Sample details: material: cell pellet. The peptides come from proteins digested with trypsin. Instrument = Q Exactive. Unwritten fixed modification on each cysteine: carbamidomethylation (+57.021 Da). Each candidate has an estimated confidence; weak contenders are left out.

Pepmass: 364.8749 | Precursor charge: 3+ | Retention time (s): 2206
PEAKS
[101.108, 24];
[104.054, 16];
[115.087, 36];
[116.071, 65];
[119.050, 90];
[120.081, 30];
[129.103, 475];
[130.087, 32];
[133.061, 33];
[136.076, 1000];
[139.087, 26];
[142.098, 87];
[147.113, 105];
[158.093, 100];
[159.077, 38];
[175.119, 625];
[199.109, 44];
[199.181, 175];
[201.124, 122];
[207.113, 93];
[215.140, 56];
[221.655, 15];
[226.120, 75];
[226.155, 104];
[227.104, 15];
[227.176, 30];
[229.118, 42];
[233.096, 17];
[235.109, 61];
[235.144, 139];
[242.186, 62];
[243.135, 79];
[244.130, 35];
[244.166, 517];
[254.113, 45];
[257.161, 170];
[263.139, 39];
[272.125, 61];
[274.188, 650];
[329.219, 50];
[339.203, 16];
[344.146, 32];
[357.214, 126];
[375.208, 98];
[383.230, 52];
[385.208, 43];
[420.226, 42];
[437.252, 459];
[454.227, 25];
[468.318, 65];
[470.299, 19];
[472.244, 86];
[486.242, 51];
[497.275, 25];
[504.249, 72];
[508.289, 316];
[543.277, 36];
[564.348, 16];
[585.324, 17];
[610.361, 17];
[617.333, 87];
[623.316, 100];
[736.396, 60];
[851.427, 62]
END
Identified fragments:
y1 +R	175.119
y2 +V	274.188
y3 +Y	437.252
y4 +A	508.289
y5 +D	623.316
y6 +L	736.396
y7 +D	851.427
b2 +LK	242.186
b3 +D	357.214
b4 +L	470.299
b5 +D	585.324
y1-NH3	158.093
y2-NH3	257.161
y3-NH3	420.226
b3-H2O	339.203
a3	329.219
int(DL-CO)	201.124
int(AY-CO)	207.113
int(DL)	229.118
int(AY)	235.109
int(YV-CO)	235.144
int(KD)	244.130
int(YV)	263.139
int(DLD)	344.146
int(KDLD)	472.244
Imm-K	101.108
Imm-Y	136.076
Top hit: LKDLDAYVR
Estimated confidence: 0.99
Monoisotopic mass: 1091.5975 Da
Precursor error: +4.9 ppm
Matched intensity: 61%
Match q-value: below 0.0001
Source protein: Manganese transporter (troA, A0A0B7GTA8)
Location: 174-182
Measured neutral mass: 1091.603 Da